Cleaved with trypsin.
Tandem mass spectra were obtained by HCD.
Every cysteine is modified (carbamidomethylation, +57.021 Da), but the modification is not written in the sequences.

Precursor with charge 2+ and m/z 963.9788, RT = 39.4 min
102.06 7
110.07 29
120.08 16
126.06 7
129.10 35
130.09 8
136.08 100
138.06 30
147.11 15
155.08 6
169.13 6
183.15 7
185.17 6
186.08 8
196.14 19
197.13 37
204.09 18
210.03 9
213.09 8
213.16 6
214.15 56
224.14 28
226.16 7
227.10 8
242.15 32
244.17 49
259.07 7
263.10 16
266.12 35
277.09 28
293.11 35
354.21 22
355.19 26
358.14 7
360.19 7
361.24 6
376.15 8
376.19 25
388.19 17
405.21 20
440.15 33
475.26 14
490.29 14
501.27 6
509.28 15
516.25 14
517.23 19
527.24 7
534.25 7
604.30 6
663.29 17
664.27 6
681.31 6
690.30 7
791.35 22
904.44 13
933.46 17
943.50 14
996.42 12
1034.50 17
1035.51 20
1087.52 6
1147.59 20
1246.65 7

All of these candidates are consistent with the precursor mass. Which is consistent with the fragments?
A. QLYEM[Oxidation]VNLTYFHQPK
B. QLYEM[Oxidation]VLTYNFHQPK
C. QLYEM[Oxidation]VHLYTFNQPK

Selected: B, QLYEM[Oxidation]VLTYNFHQPK. The counts of b and y ions that match are 8 for A, 10 for B and 7 for C.

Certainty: near certain
Fragment assignments:
* 147.11 = y1 +K
* 244.17 = y2 +P
* 509.28 = y4 +HQ
* 933.46 = y7 +YNF
* 1034.50 = y8 +T
* 1147.59 = y9 +L
* 1246.65 = y10 +V
* 242.15 = b2 +QL
* 405.21 = b3 +Y
* 534.25 = b4 +E
* 129.10 = y1-H2O
* 130.09 = y1-NH3
* 226.16 = y2-H2O
* 354.21 = y3-H2O
* 355.19 = y3-NH3
* 224.14 = b2-H2O
* 388.19 = b3-NH3
* 516.25 = b4-H2O
* 517.23 = b4-NH3
* 663.29 = b5-H2O
* 664.27 = b5-NH3
* 214.15 = a2
* 185.17 = int. VL-CO
* 213.16 = int. VL
* 259.07 = int. EM[Oxidation]-H2O
* 266.12 = int. HQ
* 277.09 = int. EM[Oxidation]
* 293.11 = int. YE
* 360.19 = int. M[Oxidation]VL
* 440.15 = int. YEM[Oxidation]
* 527.24 = int. NFHQ
* 102.06 = immonium E
* 110.07 = immonium H
* 120.08 = immonium F
* 136.08 = immonium Y
* 1035.51 = y8 M+1